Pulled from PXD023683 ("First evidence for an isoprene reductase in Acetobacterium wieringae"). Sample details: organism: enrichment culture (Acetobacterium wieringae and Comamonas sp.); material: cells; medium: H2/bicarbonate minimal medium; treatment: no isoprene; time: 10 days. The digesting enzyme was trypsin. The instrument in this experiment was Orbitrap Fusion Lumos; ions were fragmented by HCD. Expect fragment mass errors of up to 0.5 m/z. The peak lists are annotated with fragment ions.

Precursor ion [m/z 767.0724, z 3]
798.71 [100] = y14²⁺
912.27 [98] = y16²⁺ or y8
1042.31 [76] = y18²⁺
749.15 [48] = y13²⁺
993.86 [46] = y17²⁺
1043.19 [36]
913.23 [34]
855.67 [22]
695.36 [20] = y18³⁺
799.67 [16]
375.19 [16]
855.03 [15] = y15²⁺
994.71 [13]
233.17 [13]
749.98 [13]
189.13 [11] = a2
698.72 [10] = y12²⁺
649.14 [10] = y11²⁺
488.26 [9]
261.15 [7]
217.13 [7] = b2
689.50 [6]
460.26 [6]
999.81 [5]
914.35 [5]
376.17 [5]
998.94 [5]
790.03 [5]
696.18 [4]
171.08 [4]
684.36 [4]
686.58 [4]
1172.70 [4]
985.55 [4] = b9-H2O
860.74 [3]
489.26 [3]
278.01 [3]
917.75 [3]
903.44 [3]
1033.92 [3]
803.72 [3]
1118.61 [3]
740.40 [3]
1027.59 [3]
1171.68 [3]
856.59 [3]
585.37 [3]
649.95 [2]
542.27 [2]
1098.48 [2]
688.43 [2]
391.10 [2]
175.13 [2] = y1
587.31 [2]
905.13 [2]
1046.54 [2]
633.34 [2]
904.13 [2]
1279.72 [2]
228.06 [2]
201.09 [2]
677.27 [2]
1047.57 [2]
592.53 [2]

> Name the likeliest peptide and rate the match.
SEPYNIVTVLRDPENVQVAR
P(correct): 99%

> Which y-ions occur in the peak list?
y1, y11, y12, y13, y14, y15, y17 and y18.